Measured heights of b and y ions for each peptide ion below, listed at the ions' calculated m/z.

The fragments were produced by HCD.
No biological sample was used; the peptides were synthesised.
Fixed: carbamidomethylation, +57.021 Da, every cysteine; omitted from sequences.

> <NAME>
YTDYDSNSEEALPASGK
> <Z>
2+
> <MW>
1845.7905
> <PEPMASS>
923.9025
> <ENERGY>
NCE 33
{147.113, 2} y1 | {204.134, 7} y2 | {265.118, 8} b2 | {291.166, 19} y3 | {362.203, 6} y4 | {380.145, 14} b3 | {459.256, 100} y5 | {572.340, 9} y6 |
{643.377, 5} y7 | {658.235, 2} b5 | {772.420, 3} y8 | {901.463, 2} y9 | {988.495, 3} y10 | {1102.537, 2} y11 | {1189.570, 3} y12 | {1304.596, 2} y13
$$$$

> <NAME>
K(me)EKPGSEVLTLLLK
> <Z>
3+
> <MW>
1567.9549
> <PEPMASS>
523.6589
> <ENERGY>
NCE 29
{147.113, 76} y1 | {187.144, 4} y3^2 | {260.197, 57} y2 | {272.160, 12} b2 | {321.184, 3} b6^2 | {350.752, 6} y6^2 | {373.281, 21} y3 | {385.706, 47} b7^2 |
{400.255, 12} b3 | {435.240, 63} b8^2 | {486.365, 18} y4 | {491.782, 36} b9^2 | {542.306, 64} b10^2 | {585.361, 24} y11^2 | {587.413, 73} y5 | {598.848, 100} b11^2 |
{649.408, 10} y12^2 | {655.390, 60} b12^2 | {700.497, 99} y6 | {711.932, 13} b13^2 | {713.929, 13} y13^2 | {770.404, 15} b7 | {799.565, 40} y7 | {869.473, 15} b8 |
{928.608, 10} y8 | {982.557, 6} b9 | {1196.688, 12} b11 | {1309.773, 4} b12
$$$$

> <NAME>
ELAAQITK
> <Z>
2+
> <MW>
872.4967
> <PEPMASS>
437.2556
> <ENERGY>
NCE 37
{147.113, 44} y1 | {243.134, 10} b2 | {248.160, 100} y2 | {280.674, 1} y5^2 | {314.171, 2} b3 | {316.192, 1} y6^2 | {361.245, 51} y3 | {489.303, 25} y4 |
{560.340, 55} y5 | {631.377, 63} y6 | {744.461, 2} y7
$$$$

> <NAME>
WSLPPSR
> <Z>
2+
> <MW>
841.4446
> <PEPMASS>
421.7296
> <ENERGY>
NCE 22
{175.119, 2} y1 | {228.632, 25} y4^2 | {274.119, 21} b2 | {285.174, 8} y5^2 | {359.204, 11} y3 | {387.203, 4} b3 | {456.257, 100} y4 | {569.341, 34} y5 |
{656.373, 32} y6
$$$$

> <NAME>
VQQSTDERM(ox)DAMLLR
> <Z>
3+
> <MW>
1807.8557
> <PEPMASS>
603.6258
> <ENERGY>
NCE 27
{175.119, 2} y1 | {228.134, 24} b2 | {356.193, 4} b3 | {511.268, 2} y8^2 | {575.789, 21} y9^2 | {633.302, 5} y10^2 | {683.826, 8} y11^2 | {727.342, 39} y12^2 |
{791.372, 100} y13^2 | {855.401, 9} y14^2
$$$$

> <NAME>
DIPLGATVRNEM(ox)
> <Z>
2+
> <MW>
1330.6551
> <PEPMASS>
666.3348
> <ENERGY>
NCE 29
{166.053, 3} y1 | {229.118, 4} b2 | {326.171, 5} b3 | {503.753, 1} y9^2 | {552.279, 100} y10^2 | {565.240, 4} y4 | {664.308, 4} y5 | {765.356, 9} y6 |
{836.393, 5} y7 | {893.415, 33} y8 | {1006.499, 7} y9 | {1103.551, 9} y10
$$$$

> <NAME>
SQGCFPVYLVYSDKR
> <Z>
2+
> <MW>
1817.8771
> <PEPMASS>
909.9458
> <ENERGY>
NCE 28
{175.119, 7} y1 | {216.098, 17} b2 | {273.119, 8} b3 | {303.214, 25} y2 | {433.150, 11} b4 | {505.273, 7} y4 | {522.280, 2} y8^2 | {580.218, 10} b5 |
{620.340, 11} y10^2 | {668.336, 20} y5 | {693.874, 8} y11^2 | {767.405, 16} y6 | {773.890, 4} y12^2 | {776.340, 3} b7 | {802.401, 13} y13^2 | {866.430, 2} y14^2 |
{880.489, 15} y7 | {939.403, 2} b8 | {1043.552, 23} y8 | {1052.487, 3} b9 | {1142.620, 6} y9 | {1151.555, 2} b10 | {1239.673, 100} y10 | {1386.742, 19} y11 |
{1546.772, 3} y12 | {1603.794, 13} y13
$$$$

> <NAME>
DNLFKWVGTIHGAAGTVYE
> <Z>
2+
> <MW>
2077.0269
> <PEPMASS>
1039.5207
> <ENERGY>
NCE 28
{148.060, 12} y1 | {230.077, 46} b2 | {311.124, 24} y2 | {343.161, 100} b3 | {490.230, 26} b4 | {720.375, 11} b13^2 | {755.894, 26} b14^2 | {767.357, 24} y8 |
{784.404, 19} b15^2 | {804.404, 31} b6 | {834.928, 39} b16^2 | {884.462, 68} b17^2 | {903.472, 40} b7 | {904.416, 40} y9 | {965.994, 61} b18^2 | {982.007, 30} y18^2 |
{1017.500, 26} y10 | {1175.569, 52} y12 | {1311.684, 15} b11 | {1460.717, 20} y14
$$$$

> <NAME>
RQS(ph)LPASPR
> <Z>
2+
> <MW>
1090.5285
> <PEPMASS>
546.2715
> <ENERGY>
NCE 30
{175.119, 19} y1 | {272.172, 33} y2 | {285.167, 33} b2 | {359.204, 13} y3 | {404.192, 6} y7^2 | {430.241, 6} y4 | {452.165, 8} b3 | {527.294, 100} y5 |
{565.249, 8} b4 | {640.378, 73} y6 | {733.339, 8} b6 | {807.376, 11} y7 | {820.371, 12} b7
$$$$

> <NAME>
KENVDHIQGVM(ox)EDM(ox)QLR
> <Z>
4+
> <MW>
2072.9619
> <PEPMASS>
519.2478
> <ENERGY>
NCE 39
{175.119, 100} y1 | {288.203, 40} y2 | {362.175, 22} b6^2 | {416.262, 49} y3 | {418.717, 7} b7^2 | {466.222, 4} b12^3 | {471.256, 5} b4 | {482.746, 22} b8^2 |
{511.257, 61} b9^2 | {560.791, 17} b10^2 | {563.297, 26} y4 | {586.283, 18} b5 | {678.324, 15} y5 | {723.342, 36} b6 | {807.367, 5} y6 | {836.426, 20} b7 |
{1021.506, 6} b9
$$$$

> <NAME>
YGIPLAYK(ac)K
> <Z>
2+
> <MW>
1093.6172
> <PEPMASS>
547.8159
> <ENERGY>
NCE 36
{147.113, 11} y1 | {221.092, 45} b2 | {317.218, 49} y2 | {334.176, 23} b3 | {381.231, 28} y6^2 | {480.282, 36} y3 | {551.319, 60} y4 | {615.350, 14} b6 |
{664.403, 33} y5 | {761.456, 100} y6 | {874.540, 2} y7 | {931.561, 2} y8
$$$$

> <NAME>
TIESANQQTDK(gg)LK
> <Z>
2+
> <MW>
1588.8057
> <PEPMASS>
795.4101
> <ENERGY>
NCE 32
{147.113, 26} y1 | {215.139, 100} b2 | {260.197, 16} y2 | {344.182, 23} b3 | {431.214, 7} b4 | {502.251, 6} b5 | {502.335, 37} y3 | {617.362, 30} y4 |
{623.823, 10} y10^2 | {688.344, 12} y11^2 | {718.409, 76} y5 | {744.352, 9} b7 | {846.468, 45} y6 | {974.527, 29} y7 | {1088.569, 75} y8 | {1159.607, 40} y9 |
{1246.639, 80} y10 | {1375.681, 79} y11
$$$$

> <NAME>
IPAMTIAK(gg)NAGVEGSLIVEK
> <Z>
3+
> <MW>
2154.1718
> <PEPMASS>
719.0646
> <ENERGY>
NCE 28
{147.113, 19} y1 | {211.144, 28} b2 | {276.155, 20} y2 | {282.181, 14} b3 | {375.224, 22} y3 | {413.222, 10} b4 | {488.308, 12} y4 | {514.269, 22} b5 |
{563.308, 16} b10^2 | {627.353, 27} b6 | {641.353, 17} b12^2 | {698.391, 29} b7 | {729.402, 18} y13^2 | {745.445, 54} y7 | {764.920, 20} y14^2 | {777.901, 9} b15^2 |
{821.462, 10} y15^2 | {871.986, 14} y16^2 | {874.488, 100} y8 | {937.506, 32} y17^2 | {940.528, 17} b8 | {973.025, 17} y18^2 | {973.556, 58} y9 | {1021.551, 36} y19^2 |
{1030.578, 99} y10 | {1101.615, 32} y11 | {1215.658, 23} y12
$$$$

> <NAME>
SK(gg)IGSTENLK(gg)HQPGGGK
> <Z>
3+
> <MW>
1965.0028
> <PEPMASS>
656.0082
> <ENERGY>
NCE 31
{147.113, 3} y1 | {318.177, 4} y4 | {330.177, 23} b2 | {415.230, 28} y5 | {443.261, 17} b3 | {518.288, 2} y9^2 | {543.289, 5} y6 | {575.310, 3} y10^2 |
{680.347, 12} y7 | {690.355, 7} y12^2 | {733.871, 8} y13^2 | {762.382, 99} y14^2 | {776.397, 4} b12^2 | {817.405, 2} b7 | {818.924, 100} y15^2 | {922.485, 8} y8 |
{1149.612, 3} y10
$$$$